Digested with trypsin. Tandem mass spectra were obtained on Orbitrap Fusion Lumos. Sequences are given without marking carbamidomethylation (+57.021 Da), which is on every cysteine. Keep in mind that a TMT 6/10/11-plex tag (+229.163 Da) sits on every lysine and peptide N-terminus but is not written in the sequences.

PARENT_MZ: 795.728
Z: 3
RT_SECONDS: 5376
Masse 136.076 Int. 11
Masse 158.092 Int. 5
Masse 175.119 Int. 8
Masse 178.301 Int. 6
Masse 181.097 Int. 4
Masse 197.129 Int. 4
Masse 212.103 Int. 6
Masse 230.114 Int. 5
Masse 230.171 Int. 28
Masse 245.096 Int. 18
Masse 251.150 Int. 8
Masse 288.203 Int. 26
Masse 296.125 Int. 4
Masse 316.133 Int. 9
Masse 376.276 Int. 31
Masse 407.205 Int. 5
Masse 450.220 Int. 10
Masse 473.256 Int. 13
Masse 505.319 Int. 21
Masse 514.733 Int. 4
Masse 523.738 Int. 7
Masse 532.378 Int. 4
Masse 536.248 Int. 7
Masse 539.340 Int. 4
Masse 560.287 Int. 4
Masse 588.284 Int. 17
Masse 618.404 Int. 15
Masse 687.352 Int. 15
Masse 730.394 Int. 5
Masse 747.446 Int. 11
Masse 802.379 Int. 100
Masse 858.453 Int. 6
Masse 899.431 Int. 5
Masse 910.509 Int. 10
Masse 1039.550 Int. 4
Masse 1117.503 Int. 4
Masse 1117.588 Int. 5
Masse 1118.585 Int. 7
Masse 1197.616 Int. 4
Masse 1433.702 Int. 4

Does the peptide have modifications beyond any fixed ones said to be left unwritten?
Yes, modified as follows: oxidation on M7.

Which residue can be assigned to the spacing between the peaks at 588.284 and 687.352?
A gap of 99.068 fits valine (V), residue mass 99.068.

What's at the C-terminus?
It is lysine (K).

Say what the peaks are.
136.08 -> Imm-Y, 212.10 -> AAS-H2O internal, 230.11 -> AAS internal, 230.17 -> tag ion, 245.10 -> PM(ox) internal, 316.13 -> PM(ox)A internal, 376.28 -> y1, 473.26 -> b2, 505.32 -> y2, 560.29 -> a3, 588.28 -> b3, 618.40 -> y3, 687.35 -> b4, 747.45 -> y4, 802.38 -> b5, 899.43 -> b6, 910.51 -> y5, 1039.55 -> y6, 1117.50 -> b8, 1197.62 -> y8

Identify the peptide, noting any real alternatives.
1. NEDVDPM(ox)AASAEYELEK: 0.99

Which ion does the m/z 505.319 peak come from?
The ion y2 gives the peak at m/z 505.319; it corresponds to the last 2 residues (EK), charge 1+.

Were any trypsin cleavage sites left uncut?
No site was missed.